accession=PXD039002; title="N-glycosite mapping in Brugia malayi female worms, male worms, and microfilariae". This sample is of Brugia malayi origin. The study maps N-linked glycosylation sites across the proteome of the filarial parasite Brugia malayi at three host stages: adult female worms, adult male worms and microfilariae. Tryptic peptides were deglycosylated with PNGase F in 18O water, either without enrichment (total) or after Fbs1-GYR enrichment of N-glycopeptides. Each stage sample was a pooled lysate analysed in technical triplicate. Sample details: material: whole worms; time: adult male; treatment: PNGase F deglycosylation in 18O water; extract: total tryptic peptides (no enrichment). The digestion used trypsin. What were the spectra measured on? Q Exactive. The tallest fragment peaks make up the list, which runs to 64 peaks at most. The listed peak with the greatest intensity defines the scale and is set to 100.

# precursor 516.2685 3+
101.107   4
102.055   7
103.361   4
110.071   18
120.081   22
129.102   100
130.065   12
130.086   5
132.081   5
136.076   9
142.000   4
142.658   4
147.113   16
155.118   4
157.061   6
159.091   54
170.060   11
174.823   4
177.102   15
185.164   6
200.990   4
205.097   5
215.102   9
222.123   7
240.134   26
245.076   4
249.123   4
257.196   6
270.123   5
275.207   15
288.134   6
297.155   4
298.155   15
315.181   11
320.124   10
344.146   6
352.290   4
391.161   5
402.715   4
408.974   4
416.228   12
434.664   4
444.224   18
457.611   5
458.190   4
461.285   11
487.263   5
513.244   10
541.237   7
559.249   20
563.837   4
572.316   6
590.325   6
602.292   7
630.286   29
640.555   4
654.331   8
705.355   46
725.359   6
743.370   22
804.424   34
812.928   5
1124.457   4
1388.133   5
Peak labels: imm(K) (101.11); imm(E) (102.06); imm(F) (120.08); y1-H2O (129.10); y1-NH3 (130.09); y1 (147.11); imm(W) (159.09); int GF-CO (177.10); int GF (205.10); int VD (215.10); b2-H2O (222.12); b2 (240.13); int DE (245.08); y2-H2O (257.20); y2 (275.21); b3 (297.16); int WK (315.18); int GFD (320.12); int VDE (344.15); int GFDA (391.16); y6(2+) (402.72); a4 (416.23); b4 (444.22); y3 (461.29); b5-H2O (541.24); b5 (559.25); y4-H2O (572.32); y4 (590.33); a6 (602.29); b6 (630.29); y11(2+) (654.33); y5 (705.36); b7-H2O (725.36); b7 (743.37); y6 (804.42)
Best candidate: [Gln->pyro-Glu]-QKGFDALVDEWKK
Match confidence: secure
Molecular formula: C72H107N17O21
Theoretical neutral mass: 1545.7827 Da
Precursor mass error: +0.6 ppm
Intensity explained: 76%
Bonds covered: 11 of 12
Residues the ladder does not order: Q1-K2